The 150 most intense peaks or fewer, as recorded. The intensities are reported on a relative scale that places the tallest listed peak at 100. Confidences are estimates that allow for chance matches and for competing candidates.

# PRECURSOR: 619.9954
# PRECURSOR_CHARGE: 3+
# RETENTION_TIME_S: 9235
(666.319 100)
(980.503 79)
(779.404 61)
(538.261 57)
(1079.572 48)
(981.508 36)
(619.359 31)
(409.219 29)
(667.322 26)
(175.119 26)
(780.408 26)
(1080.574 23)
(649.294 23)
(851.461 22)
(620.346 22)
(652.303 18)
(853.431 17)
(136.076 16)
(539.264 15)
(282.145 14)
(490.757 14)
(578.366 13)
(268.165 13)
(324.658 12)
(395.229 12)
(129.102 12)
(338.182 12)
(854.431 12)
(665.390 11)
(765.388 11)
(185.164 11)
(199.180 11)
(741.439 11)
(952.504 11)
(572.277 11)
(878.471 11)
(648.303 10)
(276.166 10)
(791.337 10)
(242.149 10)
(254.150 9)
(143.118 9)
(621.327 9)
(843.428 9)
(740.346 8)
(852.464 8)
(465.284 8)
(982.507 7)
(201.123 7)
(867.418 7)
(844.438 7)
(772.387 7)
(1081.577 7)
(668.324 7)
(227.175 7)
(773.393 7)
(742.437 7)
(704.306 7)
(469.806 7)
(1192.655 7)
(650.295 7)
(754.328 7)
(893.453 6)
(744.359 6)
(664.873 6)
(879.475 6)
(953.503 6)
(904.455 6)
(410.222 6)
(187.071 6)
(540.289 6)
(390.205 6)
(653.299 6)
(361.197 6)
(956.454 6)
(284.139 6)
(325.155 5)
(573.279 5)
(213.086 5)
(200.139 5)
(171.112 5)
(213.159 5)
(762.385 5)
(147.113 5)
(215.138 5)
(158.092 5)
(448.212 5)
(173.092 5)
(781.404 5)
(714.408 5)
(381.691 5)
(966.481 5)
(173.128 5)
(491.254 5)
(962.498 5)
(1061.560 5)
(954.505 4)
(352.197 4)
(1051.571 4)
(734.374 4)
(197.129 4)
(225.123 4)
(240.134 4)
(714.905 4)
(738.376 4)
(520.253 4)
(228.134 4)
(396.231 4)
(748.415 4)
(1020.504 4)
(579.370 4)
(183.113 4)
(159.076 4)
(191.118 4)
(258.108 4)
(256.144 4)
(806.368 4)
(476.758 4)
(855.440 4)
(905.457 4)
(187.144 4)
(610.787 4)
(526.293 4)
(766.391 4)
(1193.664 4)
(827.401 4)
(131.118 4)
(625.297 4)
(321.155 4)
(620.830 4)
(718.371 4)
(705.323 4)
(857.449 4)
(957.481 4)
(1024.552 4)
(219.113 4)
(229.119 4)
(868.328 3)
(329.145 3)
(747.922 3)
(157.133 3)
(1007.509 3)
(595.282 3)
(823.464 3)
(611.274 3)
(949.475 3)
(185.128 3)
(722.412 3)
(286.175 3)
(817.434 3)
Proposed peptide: ILTHLSGEEVLQEAYR, 99%
Modifications: none
Chemical formula: C82H132N22O27
Monoisotopic mass: 1856.9632 Da
Share of listed intensity explained: 62%
Backbone bonds with an ion: 12 of 15
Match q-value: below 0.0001
Neutral mass: 1856.964 Da
Residues whose order the peaks leave open: T3-H4, S6-G7
Annotated peaks:
- immonium Y, 136.076
- y1-NH3, 158.092
- int. GE-CO, 159.076
- int. LS-CO, 173.128
- y1, 175.119
- int. LS-H2O, 183.113
- int. VL-CO, 185.164
- int. GE, 187.071
- int. LT-CO, 187.144
- int. LT-H2O, 197.129
- a2, 199.180
- int. LS, 201.123
- int. VL, 213.159
- int. LT, 215.138
- b2, 227.175
- int. EV, 229.119
- int. LQ, 242.149
- int. QE, 258.108
- y2-NH3, 321.155
- y5-H2O 2+, 324.658
- int. QEA, 329.145
- y2, 338.182
- int. LTH, 352.197
- y6-NH3 2+, 381.691
- y6 2+, 390.205
- y3, 409.219
- y3 isotope, 410.222
- b4, 465.284
- b9 2+, 490.757
- b9 2+ isotope, 491.254
- y4-H2O, 520.253
- y4, 538.261
- y4 isotope, 539.264
- b10 2+, 540.289
- b5, 578.366
- b5 isotope, 579.370
- y5-H2O, 648.303
- y5-NH3, 649.294
- y5-NH3 isotope, 650.295
- y5, 666.319
- y5 isotope, 667.322
- y5 2nd isotope, 668.324
- b7, 722.412
- y6, 779.404
- y6 isotope, 780.408
- a8, 823.464
- b8, 851.461
- b8 isotope, 852.464
- y7, 878.471
- y7 isotope, 879.475
- a9, 952.504
- a9 isotope, 953.503
- a9 2nd isotope, 954.505
- b9-H2O, 962.498
- b9, 980.503
- b9 isotope, 981.508
- b9 2nd isotope, 982.507
- y8, 1007.509
- a10, 1051.571
- b10-H2O, 1061.560
- b10, 1079.572
- b10 isotope, 1080.574
- b10 2nd isotope, 1081.577
- b11, 1192.655
- b11 isotope, 1193.664

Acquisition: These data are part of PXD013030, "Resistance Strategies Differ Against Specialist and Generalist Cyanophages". Experimental condition: organism: Synechococcus; treatment: uninfected. Enzyme used for proteolysis: trypsin. The measurements used Q Exactive as the mass spectrometer and HCD for fragmentation.